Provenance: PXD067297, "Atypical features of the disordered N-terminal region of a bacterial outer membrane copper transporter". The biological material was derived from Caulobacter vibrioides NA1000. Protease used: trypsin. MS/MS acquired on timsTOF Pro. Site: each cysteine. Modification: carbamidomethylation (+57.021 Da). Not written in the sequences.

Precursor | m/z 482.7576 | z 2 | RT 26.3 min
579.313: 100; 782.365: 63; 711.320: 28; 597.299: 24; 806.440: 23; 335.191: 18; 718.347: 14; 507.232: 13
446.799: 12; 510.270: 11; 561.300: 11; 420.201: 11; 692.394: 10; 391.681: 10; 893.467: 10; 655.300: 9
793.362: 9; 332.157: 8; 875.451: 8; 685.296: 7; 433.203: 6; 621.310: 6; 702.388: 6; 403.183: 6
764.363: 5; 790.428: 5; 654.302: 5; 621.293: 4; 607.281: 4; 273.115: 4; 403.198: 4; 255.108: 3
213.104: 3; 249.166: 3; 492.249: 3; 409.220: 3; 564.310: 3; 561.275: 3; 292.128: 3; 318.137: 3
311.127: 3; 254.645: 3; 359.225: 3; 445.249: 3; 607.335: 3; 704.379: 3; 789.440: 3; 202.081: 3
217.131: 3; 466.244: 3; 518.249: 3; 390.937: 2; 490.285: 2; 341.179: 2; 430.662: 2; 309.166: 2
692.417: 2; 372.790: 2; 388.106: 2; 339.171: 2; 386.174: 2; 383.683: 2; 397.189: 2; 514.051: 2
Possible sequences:
- ASNLPFSTK: almost certain
From protein: Endolytic murein transglycosylase (mltG, A0A0H3C7B6)
Protein positions: 208-216
Order taken from the database: P5-F6, S7-K9
Marked peaks: y5 (579.313) | y7 (806.440) | y3 (335.191) | y5-H2O (561.300) | y6 (692.394) | y8 (893.467) | int(PFS) (332.157) | y8-H2O (875.451) | int(PFST) (433.203) | b3 (273.115) | b3-H2O (255.108)
Probable second peptide in the scan: AIAGFSGGMR/2 at m/z 483.74, with y4 (420.201) | y5 (507.232) | y6 (654.302) | y7 (711.320)